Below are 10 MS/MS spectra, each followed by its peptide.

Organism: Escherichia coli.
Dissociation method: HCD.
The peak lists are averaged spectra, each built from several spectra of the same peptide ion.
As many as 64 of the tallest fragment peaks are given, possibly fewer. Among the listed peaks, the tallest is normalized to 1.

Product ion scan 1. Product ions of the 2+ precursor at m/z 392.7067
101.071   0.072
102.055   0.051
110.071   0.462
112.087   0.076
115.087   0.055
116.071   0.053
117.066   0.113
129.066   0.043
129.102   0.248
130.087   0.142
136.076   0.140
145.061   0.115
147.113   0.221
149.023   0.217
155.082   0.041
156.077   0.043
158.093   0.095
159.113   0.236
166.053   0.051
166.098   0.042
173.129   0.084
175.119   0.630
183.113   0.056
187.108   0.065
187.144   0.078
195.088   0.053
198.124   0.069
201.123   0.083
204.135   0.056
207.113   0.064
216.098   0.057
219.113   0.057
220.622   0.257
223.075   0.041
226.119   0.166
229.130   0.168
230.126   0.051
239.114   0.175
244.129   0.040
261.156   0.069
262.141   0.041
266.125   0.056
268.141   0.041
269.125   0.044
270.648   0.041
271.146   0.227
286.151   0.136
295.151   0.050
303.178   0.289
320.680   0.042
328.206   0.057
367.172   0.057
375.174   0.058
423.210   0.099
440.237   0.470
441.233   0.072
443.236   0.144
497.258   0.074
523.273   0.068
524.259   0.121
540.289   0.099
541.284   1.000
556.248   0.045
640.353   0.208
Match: GSVTHQR 99%
Share of listed intensity explained: 64%
Matched peaks:
101.071 → Imm-Q
110.071 → Imm-H
112.087 → Imm-R-NH3
117.066 → a2
145.061 → b2
158.093 → y1-NH3
159.113 → int SV-CO
173.129 → int VT-CO
175.119 → y1
183.113 → int VT-H2O
187.108 → int SV
201.123 → int VT
226.119 → b3-H2O
239.114 → int TH
244.129 → b3
262.141 → y4-H2O^2
266.125 → int HQ
271.146 → y4^2
286.151 → y2-NH3
303.178 → y2
320.680 → y5^2
367.172 → int THQ
423.210 → y3-NH3
440.237 → y3
441.233 → y3 M+1
523.273 → y4-H2O
524.259 → y4-NH3
541.284 → y4
640.353 → y5

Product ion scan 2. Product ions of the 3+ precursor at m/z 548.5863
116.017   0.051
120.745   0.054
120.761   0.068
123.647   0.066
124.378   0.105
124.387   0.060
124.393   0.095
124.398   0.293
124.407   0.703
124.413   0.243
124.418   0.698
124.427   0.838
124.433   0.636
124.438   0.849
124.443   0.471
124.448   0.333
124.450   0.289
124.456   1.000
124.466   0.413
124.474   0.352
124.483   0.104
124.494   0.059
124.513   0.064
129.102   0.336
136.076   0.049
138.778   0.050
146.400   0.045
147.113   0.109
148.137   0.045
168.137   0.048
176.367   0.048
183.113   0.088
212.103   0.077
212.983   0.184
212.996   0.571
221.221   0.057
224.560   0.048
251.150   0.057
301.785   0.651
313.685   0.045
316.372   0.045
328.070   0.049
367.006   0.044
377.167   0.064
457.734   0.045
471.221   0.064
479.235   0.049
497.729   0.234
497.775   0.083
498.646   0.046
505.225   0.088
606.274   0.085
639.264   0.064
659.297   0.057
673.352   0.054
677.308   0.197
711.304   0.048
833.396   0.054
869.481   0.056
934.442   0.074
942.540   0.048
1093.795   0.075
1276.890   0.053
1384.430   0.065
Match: HLNNC(+57.02)ATGVATQDDK 90%
Share of listed intensity explained: 10%
Matched peaks:
129.102 → y1-H2O
147.113 → y1
251.150 → b2
377.167 → y3
479.235 → b4
505.225 → y4
606.274 → y5
639.264 → b5
659.297 → y6-H2O
677.308 → y6
833.396 → y8
934.442 → y9

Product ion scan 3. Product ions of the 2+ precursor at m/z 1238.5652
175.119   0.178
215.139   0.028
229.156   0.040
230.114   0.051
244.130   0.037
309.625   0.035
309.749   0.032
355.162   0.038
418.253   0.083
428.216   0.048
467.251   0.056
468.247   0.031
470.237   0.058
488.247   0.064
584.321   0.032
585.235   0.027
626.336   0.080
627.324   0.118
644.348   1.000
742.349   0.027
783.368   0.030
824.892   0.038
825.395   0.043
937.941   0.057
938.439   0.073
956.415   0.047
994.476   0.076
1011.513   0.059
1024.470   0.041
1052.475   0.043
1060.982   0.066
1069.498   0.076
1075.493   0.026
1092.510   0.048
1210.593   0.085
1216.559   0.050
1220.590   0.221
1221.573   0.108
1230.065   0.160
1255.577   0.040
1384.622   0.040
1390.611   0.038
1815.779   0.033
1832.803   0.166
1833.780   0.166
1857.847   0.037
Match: GLGEMNPEQLWETTMDPESRR 90%
Share of listed intensity explained: 62%
Matched peaks:
175.119 → y1
355.162 → int PEQ
418.253 → y3
468.247 → int PEQL
470.237 → int PESR
585.235 → b6-NH3
626.336 → y5-H2O
627.324 → y5-NH3
644.348 → y5
742.349 → y6-NH3
783.368 → int PEQLWE
824.892 → y13^2
825.395 → y13^2 M+1
937.941 → y15^2
938.439 → y15^2 M+1
956.415 → b9
1052.475 → b10-NH3
1069.498 → b10
1075.493 → y9-NH3
1092.510 → y9
1230.065 → precursor-NH3^2
1255.577 → b11
1384.622 → b12
1390.611 → y11-NH3
1857.847 → y15-NH3

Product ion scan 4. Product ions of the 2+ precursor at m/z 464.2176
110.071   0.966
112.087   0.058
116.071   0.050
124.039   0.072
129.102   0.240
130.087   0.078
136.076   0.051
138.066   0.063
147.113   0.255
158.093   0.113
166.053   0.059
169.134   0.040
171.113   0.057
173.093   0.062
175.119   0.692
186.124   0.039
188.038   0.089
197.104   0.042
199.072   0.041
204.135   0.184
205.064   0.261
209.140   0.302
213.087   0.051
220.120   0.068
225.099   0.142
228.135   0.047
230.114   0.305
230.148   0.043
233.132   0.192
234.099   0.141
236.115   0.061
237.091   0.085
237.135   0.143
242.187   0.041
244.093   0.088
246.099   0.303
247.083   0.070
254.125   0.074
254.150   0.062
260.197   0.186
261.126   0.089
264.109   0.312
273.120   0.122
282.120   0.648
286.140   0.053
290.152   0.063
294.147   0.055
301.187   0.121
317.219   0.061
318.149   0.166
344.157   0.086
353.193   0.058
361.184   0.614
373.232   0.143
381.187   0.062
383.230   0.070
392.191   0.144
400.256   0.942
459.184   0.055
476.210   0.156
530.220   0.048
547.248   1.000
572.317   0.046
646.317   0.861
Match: GSHVADADR 99%
Share of listed intensity explained: 57%
Matched peaks:
110.071 → Imm-H
112.087 → Imm-R-NH3
158.093 → y1-NH3
171.113 → int VA
175.119 → y1
197.104 → int SH-CO
209.140 → int HV-CO
225.099 → int SH
237.135 → int HV
254.125 → a3
264.109 → b3-H2O
273.120 → y2-NH3
282.120 → b3
286.140 → int VAD
344.157 → y3-NH3
353.193 → a4
361.184 → y3
381.187 → b4
392.191 → y7^2
459.184 → y4-NH3
476.210 → y4
530.220 → y5-NH3
547.248 → y5
646.317 → y6

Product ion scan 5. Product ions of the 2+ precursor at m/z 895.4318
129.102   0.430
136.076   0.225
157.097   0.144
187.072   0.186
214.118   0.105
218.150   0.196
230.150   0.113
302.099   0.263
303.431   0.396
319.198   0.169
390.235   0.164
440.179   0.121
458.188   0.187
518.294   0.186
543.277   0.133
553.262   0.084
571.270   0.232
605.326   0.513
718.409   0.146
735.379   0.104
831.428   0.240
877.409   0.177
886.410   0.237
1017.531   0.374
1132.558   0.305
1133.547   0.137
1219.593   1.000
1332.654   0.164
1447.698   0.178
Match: GVGEDISDGGNAISGAATKA 99%
Share of listed intensity explained: 78%
Matched peaks:
129.102 → a2
157.097 → b2
187.072 → int GE
214.118 → b3
218.150 → y2
230.150 → int TK
302.099 → int GED
319.198 → y3
390.235 → y4
440.179 → b5-H2O
458.188 → b5
518.294 → y6
543.277 → a6
553.262 → b6-H2O
571.270 → b6
605.326 → y7
718.409 → y8
1017.531 → y12
1132.558 → y13
1133.547 → y13 M+1
1219.593 → y14
1447.698 → y16

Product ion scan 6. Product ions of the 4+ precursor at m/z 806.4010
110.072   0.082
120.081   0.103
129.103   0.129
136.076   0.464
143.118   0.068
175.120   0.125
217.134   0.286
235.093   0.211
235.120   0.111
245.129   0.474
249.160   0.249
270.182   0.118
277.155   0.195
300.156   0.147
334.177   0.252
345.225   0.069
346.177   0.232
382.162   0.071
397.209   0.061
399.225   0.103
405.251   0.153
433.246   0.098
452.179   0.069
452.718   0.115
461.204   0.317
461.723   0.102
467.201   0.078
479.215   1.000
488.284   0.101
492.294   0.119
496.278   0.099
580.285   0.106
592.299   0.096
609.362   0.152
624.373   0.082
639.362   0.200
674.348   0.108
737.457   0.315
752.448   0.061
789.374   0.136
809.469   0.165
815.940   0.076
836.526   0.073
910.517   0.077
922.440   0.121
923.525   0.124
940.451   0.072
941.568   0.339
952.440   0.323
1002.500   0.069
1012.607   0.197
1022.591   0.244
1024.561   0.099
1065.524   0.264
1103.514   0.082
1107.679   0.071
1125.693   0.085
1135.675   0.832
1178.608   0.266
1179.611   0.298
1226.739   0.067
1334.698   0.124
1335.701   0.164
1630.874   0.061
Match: HTNNITGTTYVQMMPHTTAVNTGLFFGLR 99%
Share of listed intensity explained: 21%
Matched peaks:
110.072 → Imm-H
120.081 → Imm-F
136.076 → Imm-Y
175.120 → y1
345.225 → y3
461.723 → b9-H2O^2
467.201 → b4
492.294 → y4
580.285 → b5
639.362 → y5
674.348 → y18^3
752.448 → y6
809.469 → y7
815.940 → y15^2
910.517 → y8
922.440 → b9-H2O
940.451 → b9
1002.500 → y18-NH3^2
1024.561 → y9
1103.514 → b10
1630.874 → y15

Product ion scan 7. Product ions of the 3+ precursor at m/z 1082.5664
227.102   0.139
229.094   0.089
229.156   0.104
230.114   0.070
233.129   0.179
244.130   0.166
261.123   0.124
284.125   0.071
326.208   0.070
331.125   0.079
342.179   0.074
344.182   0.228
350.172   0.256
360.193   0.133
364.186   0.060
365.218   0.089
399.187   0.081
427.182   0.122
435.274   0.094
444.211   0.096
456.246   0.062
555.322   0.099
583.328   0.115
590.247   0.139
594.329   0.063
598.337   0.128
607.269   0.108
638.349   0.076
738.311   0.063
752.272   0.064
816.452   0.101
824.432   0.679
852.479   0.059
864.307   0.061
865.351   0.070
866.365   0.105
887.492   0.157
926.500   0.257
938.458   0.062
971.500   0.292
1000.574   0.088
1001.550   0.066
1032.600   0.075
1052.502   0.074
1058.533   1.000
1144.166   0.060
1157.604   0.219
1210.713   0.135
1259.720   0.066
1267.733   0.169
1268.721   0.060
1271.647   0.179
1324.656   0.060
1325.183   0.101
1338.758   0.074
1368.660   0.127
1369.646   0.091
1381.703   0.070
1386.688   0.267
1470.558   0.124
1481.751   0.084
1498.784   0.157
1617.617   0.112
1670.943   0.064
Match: HRAQASTHGIGKFADVAC(+57.02)AGPLLAAELDALGK 90%
Share of listed intensity explained: 23%
Matched peaks:
816.452 → y8
887.492 → y9
1000.574 → y10
1058.533 → b21-NH3^2
1210.713 → y12
1267.733 → y13
1268.721 → y13 M+1
1338.758 → y14
1498.784 → y15

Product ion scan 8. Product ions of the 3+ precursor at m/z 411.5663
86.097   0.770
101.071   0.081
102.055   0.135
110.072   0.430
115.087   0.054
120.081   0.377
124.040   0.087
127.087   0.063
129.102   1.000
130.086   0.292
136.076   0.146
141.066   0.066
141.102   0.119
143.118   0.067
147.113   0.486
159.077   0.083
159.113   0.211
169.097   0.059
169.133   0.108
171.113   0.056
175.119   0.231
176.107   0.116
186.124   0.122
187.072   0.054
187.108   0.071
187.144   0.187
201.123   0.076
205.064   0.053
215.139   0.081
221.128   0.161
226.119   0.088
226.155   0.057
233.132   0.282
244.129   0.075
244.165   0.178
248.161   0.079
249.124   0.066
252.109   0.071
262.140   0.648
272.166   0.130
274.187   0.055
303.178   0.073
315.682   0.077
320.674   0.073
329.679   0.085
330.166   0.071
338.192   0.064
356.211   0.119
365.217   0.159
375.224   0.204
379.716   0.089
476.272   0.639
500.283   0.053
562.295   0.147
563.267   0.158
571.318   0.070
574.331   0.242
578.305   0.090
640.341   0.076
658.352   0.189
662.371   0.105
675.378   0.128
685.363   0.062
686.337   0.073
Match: GKKGEASVTIDK 99%
Share of listed intensity explained: 49%
Matched peaks:
86.097 → Imm-L/I
102.055 → Imm-E
129.102 → y1-H2O
130.086 → y1-NH3
147.113 → y1
169.097 → b2-NH3
186.124 → b2
244.129 → y2-H2O
262.140 → y2
320.674 → b7-H2O^2
329.679 → b7^2
330.166 → int TID
375.224 → y3
476.272 → y4
500.283 → b5
571.318 → b6
640.341 → b7-H2O
658.352 → b7
662.371 → y6

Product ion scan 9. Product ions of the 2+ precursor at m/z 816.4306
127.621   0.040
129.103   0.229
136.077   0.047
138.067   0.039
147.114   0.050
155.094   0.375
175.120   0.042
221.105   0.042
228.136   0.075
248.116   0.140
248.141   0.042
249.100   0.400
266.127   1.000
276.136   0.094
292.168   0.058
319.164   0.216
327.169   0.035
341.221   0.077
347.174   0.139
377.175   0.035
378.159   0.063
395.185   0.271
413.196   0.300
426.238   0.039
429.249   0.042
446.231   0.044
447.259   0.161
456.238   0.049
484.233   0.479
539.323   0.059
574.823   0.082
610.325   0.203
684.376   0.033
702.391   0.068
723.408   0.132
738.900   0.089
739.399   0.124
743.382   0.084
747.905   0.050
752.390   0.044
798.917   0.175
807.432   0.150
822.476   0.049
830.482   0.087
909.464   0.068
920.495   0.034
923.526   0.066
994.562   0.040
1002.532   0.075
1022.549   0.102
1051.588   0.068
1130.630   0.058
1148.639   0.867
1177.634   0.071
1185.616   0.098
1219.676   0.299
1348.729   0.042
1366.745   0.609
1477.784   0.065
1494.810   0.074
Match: HQFAPGATVLYKGDK 99%
Share of listed intensity explained: 84%
Matched peaks:
129.103 → y1-H2O
136.077 → Imm-Y
147.114 → y1
248.116 → b2-H2O
248.141 → int QF-CO
249.100 → b2-NH3
266.127 → b2
276.136 → int QF
292.168 → int YK
319.164 → y3
327.169 → int PGAT
347.174 → int QFA
395.185 → b3-H2O
413.196 → b3
426.238 → int PGATV
429.249 → y4-H2O
446.231 → b9-H2O^2
447.259 → y4
456.238 → a4
484.233 → b4
539.323 → int PGATVL
574.823 → y11^2
610.325 → y5
723.408 → y6
738.900 → y14-H2O^2
739.399 → y14-NH3^2
743.382 → b14^2
747.905 → y14^2
807.432 → precursor-H2O^2
822.476 → y7
909.464 → b9
923.526 → y8
994.562 → y9
1022.549 → b10
1051.588 → y10
1130.630 → y11-H2O
1148.639 → y11
1185.616 → b11
1219.676 → y12
1348.729 → y13-H2O
1366.745 → y13
1477.784 → y14-NH3
1494.810 → y14

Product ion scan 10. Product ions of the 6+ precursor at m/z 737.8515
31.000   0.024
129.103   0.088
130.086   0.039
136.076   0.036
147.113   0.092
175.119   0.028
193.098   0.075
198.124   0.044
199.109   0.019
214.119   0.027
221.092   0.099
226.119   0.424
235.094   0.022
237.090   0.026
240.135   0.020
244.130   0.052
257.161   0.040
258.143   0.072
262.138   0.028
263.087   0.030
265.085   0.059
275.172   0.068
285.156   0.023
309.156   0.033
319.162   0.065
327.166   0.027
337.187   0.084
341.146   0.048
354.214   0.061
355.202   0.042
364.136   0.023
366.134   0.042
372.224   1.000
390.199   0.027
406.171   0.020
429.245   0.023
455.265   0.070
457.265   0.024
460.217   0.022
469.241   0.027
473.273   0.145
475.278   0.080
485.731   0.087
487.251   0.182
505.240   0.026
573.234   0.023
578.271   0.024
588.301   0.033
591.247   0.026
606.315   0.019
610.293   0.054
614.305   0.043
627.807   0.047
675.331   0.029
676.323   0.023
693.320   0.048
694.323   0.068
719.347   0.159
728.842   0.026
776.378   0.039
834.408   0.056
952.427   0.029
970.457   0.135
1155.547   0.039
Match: HMTSPPEN(+0.98)GAGAALAMAN(+0.98)ALRDAGIEASQIGYVNAHGTSTPAGDK 85%
Share of listed intensity explained: 36%
Matched peaks:
129.103 → y1-H2O
130.086 → y1-NH3
136.076 → Imm-Y
147.113 → y1
226.119 → int PAG
244.130 → y5^2
262.138 → y2
285.156 → int VNA
319.162 → y3
327.166 → int TPAG
341.146 → int PAGD
390.199 → y4
469.241 → y5-H2O
485.731 → y10^2
487.251 → y5
578.271 → y12^2
588.301 → y6
627.807 → y13^2
675.331 → y7
676.323 → y42^6
728.842 → y15-H2O^2
776.378 → y8
970.457 → y10
1155.547 → y12